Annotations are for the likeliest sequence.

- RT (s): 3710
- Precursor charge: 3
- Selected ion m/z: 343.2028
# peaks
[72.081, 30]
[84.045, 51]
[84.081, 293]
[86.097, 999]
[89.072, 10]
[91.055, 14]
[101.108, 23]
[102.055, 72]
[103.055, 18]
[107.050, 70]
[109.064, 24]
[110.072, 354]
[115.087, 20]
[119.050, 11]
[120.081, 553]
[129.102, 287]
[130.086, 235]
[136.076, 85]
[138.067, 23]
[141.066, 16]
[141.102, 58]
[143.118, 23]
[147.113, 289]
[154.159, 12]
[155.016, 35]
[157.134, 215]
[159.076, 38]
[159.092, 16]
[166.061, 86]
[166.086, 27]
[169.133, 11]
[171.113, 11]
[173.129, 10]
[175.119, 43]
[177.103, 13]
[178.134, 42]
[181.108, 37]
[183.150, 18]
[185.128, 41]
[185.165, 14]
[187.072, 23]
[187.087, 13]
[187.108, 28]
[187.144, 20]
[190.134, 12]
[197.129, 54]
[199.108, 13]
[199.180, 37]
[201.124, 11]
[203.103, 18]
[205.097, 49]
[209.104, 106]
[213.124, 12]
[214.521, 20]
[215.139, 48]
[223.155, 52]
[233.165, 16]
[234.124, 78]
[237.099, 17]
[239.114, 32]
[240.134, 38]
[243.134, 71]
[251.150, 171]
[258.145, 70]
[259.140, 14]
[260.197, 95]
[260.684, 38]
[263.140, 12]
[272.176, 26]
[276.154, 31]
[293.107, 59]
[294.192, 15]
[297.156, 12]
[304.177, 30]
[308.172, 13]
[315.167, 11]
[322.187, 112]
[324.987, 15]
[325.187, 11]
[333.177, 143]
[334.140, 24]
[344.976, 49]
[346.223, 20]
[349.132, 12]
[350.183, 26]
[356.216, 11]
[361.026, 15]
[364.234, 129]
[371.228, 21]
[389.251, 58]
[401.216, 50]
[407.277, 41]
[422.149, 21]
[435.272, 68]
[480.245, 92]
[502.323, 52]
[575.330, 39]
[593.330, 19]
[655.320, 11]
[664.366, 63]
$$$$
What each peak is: 147.11 = y1 +K; 276.15 = y2 +E; 333.18 = y3 +G; 480.25 = y4 +F; 593.33 = y5 +I; 664.37 = y6 +A; 401.22 = y7^2 +H; 364.23 = b3 +LLH; 435.27 = b4 +A; 129.10 = y1-18; 130.09 = y1-17; 258.15 = y2-18; 315.17 = y3-18; 346.22 = b3-18; 199.18 = a2; 407.28 = a4; 157.13 = int AI-28; 159.08 = int GE-28; 177.10 = int FG-28; 181.11 = int HA-28; 185.13 = int AI; 187.07 = int GE; 205.10 = int FG; 209.10 = int HA; 223.16 = int LH-28; 251.15 = int LH; 322.19 = int LHA; 334.14 = int FGE; 84.05 = E-18 immonium; 84.08 = K-17 immonium; 86.10 = L/I immonium; 101.11 = K immonium; 102.06 = E immonium; 110.07 = H immonium; 120.08 = F immonium
Top candidate: LLHAIFGEK - 99%
Molecular formula: C49H78N12O12; Matched intensity: 72%; Bond coverage: 7 of 8; Species: Staphylococcus aureus; Precursor neutral mass: 1026.587 Da

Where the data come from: Sample source (organism): Staphylococcus aureus. Cleaved with trypsin. Mass spectrometer: Q Exactive HF.